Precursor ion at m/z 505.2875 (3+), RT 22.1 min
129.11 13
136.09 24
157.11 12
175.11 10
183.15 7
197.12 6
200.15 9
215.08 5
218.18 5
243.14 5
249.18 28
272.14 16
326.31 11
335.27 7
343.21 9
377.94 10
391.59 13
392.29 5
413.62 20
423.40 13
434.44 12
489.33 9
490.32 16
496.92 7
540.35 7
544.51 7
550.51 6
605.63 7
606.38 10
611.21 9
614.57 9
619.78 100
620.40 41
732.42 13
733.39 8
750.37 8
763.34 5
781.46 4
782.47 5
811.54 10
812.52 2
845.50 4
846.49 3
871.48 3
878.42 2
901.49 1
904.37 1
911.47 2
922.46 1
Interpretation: GRPTKEILEFPAR, 0.99
Mods: none; Formula: C68H112N20O19; Precursor mass error: -0.4 ppm; Matched intensity: 25%; Bond coverage: 7 of 12; Order not shown by the fragments: G1-R2, P3-K5, L8-E9, P11-A12
What each peak is: 490.32 -> y4, 732.42 -> y6, 391.59 -> b7^2 or b10^3, 423.40 -> y7^2, 434.44 -> y11^3, 157.11 -> y1-H2O, 175.11 -> y1, 343.21 -> y3, 733.39 -> y6 13C, 335.27 -> b6^2, 540.35 -> b5, 197.12 -> b2-NH3, 782.47 -> b7, 845.50 -> y7, 846.49 -> y7 13C

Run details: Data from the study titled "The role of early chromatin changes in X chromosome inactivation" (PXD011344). Sampled organism(s): Mus musculus. Conditions of this sample: strain: TX1072 female embryonic stem cell line or derived clone; material: embryonic stem cell nuclear extract; extract: anti-FLAG immunoprecipitation, on-bead digest. Digestion protease: trypsin. MS/MS on Orbitrap Fusion, fragmentation by HCD. Fragment tolerance: 0.5 m/z.